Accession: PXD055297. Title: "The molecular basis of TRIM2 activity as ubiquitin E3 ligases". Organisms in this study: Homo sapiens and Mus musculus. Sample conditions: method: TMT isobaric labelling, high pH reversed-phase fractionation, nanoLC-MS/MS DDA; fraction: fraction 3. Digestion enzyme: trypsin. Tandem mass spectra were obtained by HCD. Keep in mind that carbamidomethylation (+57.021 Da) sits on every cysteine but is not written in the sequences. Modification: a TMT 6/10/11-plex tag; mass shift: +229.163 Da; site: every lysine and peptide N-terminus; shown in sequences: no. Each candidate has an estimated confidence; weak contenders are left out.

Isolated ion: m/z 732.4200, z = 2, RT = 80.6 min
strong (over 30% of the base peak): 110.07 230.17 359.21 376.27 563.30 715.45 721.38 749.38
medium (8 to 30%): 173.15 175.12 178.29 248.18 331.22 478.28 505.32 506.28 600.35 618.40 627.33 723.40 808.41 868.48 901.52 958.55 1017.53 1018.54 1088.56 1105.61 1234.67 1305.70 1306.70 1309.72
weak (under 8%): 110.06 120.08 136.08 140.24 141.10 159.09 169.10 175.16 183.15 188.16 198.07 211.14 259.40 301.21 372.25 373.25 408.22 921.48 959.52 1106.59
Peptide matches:
1) EFGWPLEK [0.99]
Mods: only the fixed ones
Molecular formula: C65[13C]8H108N12[15N]2O17
Mass error: +1.9 ppm
Bond coverage: 7 of 7
Ion assignments: Imm-F (120.08) | Imm-W (159.09) | internal PL-CO (183.15) | internal PL (211.14) | whole tag (230.17) | a(1) (331.22) | b(1) (359.21) | y(1) (376.27) | a(2) (478.28) | y(2) (505.32) | b(2) (506.28) | b(3) (563.30) | y(3) (618.40) | y(4) (715.45) | a(4) (721.38) | precursor-H2O^2+ (723.40) | b(4) (749.38) | y(5) (901.52) | y(6) (958.55) | b(6) (959.52) | b(7) (1088.56) | y(7) (1105.61)